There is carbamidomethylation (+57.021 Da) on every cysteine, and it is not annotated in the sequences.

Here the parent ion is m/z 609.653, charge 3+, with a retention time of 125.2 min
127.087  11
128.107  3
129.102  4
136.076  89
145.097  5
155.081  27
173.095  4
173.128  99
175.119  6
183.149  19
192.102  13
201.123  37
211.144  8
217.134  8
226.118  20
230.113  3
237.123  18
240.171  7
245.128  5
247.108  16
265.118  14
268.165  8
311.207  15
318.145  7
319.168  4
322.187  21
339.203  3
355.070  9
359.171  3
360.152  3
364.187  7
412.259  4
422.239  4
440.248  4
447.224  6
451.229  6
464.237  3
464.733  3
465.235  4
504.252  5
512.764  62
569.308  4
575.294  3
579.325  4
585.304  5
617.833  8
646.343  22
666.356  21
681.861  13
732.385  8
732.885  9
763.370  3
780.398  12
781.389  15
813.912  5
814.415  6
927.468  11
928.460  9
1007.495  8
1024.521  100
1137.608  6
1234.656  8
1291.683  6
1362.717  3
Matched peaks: 127.087 internal-GP-CO, 136.076 imm. Y, 155.081 internal-GP, 173.128 a2+, 175.119 y1+, 183.149 internal-PL-CO, 201.123 b2+, 211.144 internal-PL, 217.134 internal-PF-CO, 226.118 y3++, 230.113 internal-TAG, 237.123 internal-YT-CO, 245.128 internal-PF, 247.108 internal-YT-H2O, 265.118 internal-YT, 268.165 internal-GPL, 322.187 y2+, 339.203 internal-AGPL, 359.171 internal-PFN, 364.187 b3+, 447.224 b4-H2O+, 451.229 y3+, 464.237 y7++, 465.235 b4+, 504.252 y8-NH3++, 512.764 y8++, 569.308 y9++, 579.325 y4+, 617.833 y10++, 646.343 y11++, 666.356 y5+, 681.861 y12++, 732.385 y13++, 732.885 y13++ M+1, 763.370 y6-NH3+, 780.398 y6+, 813.912 y14++, 814.415 y14++ M+1, 927.468 y7+, 1007.495 y8-NH3+, 1024.521 y8+, 1137.608 y9+, 1234.656 y10+, 1291.683 y11+, 1362.717 y12+
Candidate peptides:
1. SLYTAGPLPFNSKEFR [0.99]
Molecular formula: C85H127N21O24
Intensity explained: 86%
Bonds covered: 14 of 15
Measured neutral mass: 1825.937 Da

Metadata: The sample originates from Arabidopsis thaliana. Sample details: material: seedlings, GFP immunoprecipitate. Enzyme used for proteolysis: trypsin. Spectra were acquired on Q Exactive Plus.